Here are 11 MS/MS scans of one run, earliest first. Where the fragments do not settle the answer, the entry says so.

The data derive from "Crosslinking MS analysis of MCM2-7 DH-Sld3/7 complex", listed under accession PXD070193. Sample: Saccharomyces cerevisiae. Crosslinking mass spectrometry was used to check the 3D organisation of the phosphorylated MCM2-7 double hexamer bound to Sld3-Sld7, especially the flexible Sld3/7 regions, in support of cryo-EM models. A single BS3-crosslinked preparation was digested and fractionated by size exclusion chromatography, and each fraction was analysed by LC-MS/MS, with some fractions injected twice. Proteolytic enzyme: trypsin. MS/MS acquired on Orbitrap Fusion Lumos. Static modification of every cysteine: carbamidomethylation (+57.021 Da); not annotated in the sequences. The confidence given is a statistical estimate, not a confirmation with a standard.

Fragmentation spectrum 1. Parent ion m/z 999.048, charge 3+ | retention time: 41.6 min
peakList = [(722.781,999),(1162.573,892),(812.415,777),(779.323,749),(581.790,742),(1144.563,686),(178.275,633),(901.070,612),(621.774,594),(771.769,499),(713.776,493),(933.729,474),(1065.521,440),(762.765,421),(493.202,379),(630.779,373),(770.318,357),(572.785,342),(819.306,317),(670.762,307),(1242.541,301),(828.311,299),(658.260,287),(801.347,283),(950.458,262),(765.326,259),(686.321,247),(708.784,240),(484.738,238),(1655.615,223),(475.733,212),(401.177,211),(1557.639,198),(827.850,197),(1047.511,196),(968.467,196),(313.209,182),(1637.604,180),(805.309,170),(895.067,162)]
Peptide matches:
1) RREEDDS[+79.9663]DSENELPPS[+79.9663]S[+79.9663]PQQHFR (prob. 0.85)
Labelled peaks: 313.209 is b2, 401.177 is b6^2+, 493.202 is b8-H3PO4^2+, 621.774 is y10-H3PO4^2+, 658.260 is b11-H3PO4^2+, 670.762 is y10^2+, 686.321 is b5, 722.781 is b12-H3PO4^2+, 762.765 is b12-H2O^2+, 771.769 is b12^2+, 779.323 is b13-H3PO4^2+, 801.347 is b6, 812.415 is y6, 819.306 is b13-H2O^2+, 827.850 is b14-H3PO4^2+, 828.311 is b13^2+, 1242.541 is y10-H3PO4, 1557.639 is b13-H3PO4, 1637.604 is b13-H2O, 1655.615 is b13

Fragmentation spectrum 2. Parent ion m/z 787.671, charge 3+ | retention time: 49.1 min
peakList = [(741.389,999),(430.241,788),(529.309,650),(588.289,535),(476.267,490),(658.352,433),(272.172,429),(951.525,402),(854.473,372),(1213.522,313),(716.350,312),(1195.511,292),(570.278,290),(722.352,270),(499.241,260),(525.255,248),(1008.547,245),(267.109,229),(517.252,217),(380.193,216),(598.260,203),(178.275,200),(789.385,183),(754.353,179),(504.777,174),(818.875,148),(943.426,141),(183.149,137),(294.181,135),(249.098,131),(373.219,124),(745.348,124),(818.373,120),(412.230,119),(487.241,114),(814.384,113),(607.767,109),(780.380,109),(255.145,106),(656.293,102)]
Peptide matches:
1) EHLHAPEEGSS[+79.9663]GPLT[+79.9663]EVGTPR as its M+1 isotope (prob. 0.55)
2) EHLHAPEEGS[+79.9663]SGPLT[+79.9663]EVGTPR as its M+1 isotope (prob. 0.40)
Too few site-determining ions to place the modification firmly.
Labelled peaks (top candidate): 249.098 is b2-H2O, 255.145 is y2-NH3, 267.109 is b2, 272.172 is y2, 373.219 is y3, 380.193 is b3, 412.230 is y4-H2O, 430.241 is y4, 476.267 is y9-H3PO4^2+, 499.241 is b4-H2O, 504.777 is y10-H3PO4^2+, 517.252 is b4, 525.255 is y9^2+, 529.309 is y5, 570.278 is b5-H2O, 588.289 is b5, 658.352 is y6, 741.389 is y7-H3PO4, 814.384 is b7, 854.473 is y8-H3PO4, 943.426 is b8, 951.525 is y9-H3PO4, 1008.547 is y10-H3PO4, 1213.522 is b12-H3PO4

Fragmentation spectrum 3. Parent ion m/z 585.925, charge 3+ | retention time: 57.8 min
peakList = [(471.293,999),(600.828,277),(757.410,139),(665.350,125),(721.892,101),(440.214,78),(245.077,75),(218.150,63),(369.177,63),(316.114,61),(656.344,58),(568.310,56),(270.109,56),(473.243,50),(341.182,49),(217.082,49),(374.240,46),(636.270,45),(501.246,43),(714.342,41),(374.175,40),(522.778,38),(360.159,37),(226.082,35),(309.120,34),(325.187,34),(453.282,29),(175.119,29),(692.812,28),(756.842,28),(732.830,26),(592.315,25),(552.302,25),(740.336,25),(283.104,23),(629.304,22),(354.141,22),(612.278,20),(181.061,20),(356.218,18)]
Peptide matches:
1) ENGALAM[+15.9949]AISEQYYR, carrying an aluminium ion in place of three protons (+23.958 Da) at an undetermined site (prob. 0.40)
Labelled peaks: 175.119 is y1, 226.082 is b2-H2O, 283.104 is b3-H2O, 354.141 is b4-H2O, 501.246 is y3, 612.278 is y4-NH3, 629.304 is y4, 636.270 is y10^2+, 692.812 is y11^2+, 756.842 is y13^2+

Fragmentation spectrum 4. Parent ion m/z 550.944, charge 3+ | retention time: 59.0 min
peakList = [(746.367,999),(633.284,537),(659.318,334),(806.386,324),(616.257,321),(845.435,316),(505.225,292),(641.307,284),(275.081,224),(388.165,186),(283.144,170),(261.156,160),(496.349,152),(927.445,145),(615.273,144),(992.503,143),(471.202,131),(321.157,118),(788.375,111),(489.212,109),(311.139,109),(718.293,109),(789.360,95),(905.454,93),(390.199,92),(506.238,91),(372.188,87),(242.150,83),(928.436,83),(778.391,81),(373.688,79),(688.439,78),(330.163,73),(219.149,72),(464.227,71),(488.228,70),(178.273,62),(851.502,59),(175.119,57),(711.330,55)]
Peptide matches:
1) NCLTK[+42.0106]FVIQDENK (prob. 0.90)
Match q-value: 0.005
Labelled peaks: 242.150 is internal IQ, 261.156 is y2, 275.081 is b2, 321.157 is b5-H2O^2+, 330.163 is b5^2+, 372.188 is y3-H2O, 373.688 is y6^2+, 388.165 is b3, 390.199 is y3, 471.202 is b4-H2O, 489.212 is b4, 505.225 is y4, 615.273 is y5-H2O, 616.257 is y5-NH3, 633.284 is y5, 641.307 is b5-H2O, 659.318 is b5, 746.367 is y6, 778.391 is a6, 788.375 is b6-H2O, 789.360 is b6-NH3, 806.386 is b6, 845.435 is y7, 905.454 is b7, 992.503 is y8

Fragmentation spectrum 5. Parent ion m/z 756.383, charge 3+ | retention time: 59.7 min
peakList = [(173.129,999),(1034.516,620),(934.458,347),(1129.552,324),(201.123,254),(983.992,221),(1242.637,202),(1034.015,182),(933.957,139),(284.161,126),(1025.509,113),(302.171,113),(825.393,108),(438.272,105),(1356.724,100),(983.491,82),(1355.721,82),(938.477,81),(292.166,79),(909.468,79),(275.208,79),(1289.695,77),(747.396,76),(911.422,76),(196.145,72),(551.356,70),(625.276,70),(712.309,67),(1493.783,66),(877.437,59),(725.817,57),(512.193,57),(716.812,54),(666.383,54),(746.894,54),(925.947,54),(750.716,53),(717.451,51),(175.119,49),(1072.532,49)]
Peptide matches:
1) SLTVNMEHLIGYNEDIYKK (prob. 0.99)
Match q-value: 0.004
Labelled peaks: 173.129 is a2, 201.123 is b2, 275.208 is y2, 284.161 is b3-H2O, 292.166 is internal YK, 302.171 is b3, 438.272 is y3, 512.193 is internal NMEH, 551.356 is y4, 666.383 is y5, 746.894 is y12^2+, 747.396 is y12^2+ 13C, 750.716 is precursor-NH3^3+, 909.468 is y7, 933.957 is y15^2+, 983.491 is y16^2+, 1025.509 is b9, 1034.015 is y17^2+, 1072.532 is y8, 1129.552 is y9, 1242.637 is y10, 1355.721 is y11, 1356.724 is y11 13C

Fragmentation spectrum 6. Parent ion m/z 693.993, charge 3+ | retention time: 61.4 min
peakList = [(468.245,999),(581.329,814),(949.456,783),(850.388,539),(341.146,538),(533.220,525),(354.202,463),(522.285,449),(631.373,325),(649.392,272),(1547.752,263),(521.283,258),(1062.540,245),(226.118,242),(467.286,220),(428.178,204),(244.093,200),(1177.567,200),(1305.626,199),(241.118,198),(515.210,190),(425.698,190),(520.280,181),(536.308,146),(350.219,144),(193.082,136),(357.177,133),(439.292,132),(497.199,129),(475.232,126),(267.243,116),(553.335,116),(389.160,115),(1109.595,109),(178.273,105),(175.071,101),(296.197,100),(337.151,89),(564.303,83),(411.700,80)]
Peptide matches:
1) VIHPNCEVLDQLEPQDSS (prob. 0.90)
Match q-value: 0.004
Labelled peaks: 175.071 is y2-H2O, 193.082 is y2, 341.146 is internal PQD, 350.219 is b3, 357.177 is internal LDQ, 425.698 is b7^2+, 428.178 is internal PQDS, 468.245 is internal QLEP, 475.232 is b8^2+, 515.210 is y5-H2O, 533.220 is y5, 850.388 is b7, 949.456 is b8, 1062.540 is b9, 1177.567 is b10, 1305.626 is b11, 1547.752 is b13

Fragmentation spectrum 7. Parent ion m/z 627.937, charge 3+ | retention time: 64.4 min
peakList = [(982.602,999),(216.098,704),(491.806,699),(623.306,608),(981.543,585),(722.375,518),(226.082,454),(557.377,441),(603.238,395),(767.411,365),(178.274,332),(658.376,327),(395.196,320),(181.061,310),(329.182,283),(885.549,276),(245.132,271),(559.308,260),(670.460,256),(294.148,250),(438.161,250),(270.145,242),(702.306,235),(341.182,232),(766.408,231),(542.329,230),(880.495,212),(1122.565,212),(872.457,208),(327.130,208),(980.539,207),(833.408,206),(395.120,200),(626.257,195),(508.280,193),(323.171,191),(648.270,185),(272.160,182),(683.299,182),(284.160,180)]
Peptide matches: not identified

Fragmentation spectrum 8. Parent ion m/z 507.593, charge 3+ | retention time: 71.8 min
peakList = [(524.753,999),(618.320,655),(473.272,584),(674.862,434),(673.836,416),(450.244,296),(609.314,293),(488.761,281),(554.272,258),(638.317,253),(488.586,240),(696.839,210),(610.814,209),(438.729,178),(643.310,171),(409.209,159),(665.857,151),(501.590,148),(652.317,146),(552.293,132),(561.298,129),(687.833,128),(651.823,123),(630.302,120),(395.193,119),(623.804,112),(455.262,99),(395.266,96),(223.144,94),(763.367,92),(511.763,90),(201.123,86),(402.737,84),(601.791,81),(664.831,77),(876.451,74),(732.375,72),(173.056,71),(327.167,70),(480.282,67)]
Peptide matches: not identified

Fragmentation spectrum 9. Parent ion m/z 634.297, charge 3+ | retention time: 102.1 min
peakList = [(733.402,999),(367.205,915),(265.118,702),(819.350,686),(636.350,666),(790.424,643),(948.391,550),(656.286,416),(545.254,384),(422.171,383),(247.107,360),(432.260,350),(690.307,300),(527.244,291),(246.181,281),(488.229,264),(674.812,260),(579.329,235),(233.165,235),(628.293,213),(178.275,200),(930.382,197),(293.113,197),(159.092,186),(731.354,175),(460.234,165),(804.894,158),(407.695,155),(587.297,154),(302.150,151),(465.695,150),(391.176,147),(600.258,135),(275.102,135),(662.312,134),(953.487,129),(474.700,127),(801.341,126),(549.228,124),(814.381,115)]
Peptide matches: none found

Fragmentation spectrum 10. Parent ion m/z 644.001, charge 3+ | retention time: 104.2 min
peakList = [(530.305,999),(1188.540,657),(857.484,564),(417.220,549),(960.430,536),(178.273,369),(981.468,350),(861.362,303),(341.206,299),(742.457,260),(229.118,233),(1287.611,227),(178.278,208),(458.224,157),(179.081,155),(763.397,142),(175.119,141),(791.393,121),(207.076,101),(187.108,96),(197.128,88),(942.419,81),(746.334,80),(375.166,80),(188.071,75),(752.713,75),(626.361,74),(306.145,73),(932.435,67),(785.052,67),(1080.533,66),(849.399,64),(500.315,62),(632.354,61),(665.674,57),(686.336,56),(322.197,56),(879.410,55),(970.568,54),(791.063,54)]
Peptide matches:
1) EID[-18.0106]YKDDVLDVILNQR (prob. 0.25)
2) EIDYKD[-18.0106]DVLDVILNQR (prob. 0.25)
3) E[-18.0106]IDYKDDVLDVILNQR (prob. 0.20)
4) EIDYKDD[-18.0106]VLDVILNQR (prob. 0.15)
Too few site-determining ions to place the modification firmly.
Labelled peaks (top candidate): 175.119 is y1, 229.118 is internal LD, 322.197 is y5^2+, 417.220 is y3, 458.224 is internal KDDV, 530.305 is y4, 626.361 is y5-NH3, 742.457 is y6, 746.334 is b6, 857.484 is y7, 861.362 is b7, 932.435 is a8, 942.419 is b8-H2O, 960.430 is b8, 970.568 is y8, 1188.540 is b10, 1287.611 is b11

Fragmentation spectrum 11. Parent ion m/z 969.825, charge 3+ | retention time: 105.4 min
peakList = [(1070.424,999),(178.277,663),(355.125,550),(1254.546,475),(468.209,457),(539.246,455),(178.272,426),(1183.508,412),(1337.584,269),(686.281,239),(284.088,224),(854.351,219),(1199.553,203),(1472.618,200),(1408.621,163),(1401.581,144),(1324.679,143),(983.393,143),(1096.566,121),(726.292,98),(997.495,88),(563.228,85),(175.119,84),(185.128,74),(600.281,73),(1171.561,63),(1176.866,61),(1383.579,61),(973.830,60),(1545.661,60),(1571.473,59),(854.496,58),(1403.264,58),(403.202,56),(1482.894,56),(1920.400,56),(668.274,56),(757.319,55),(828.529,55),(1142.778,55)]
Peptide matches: unidentified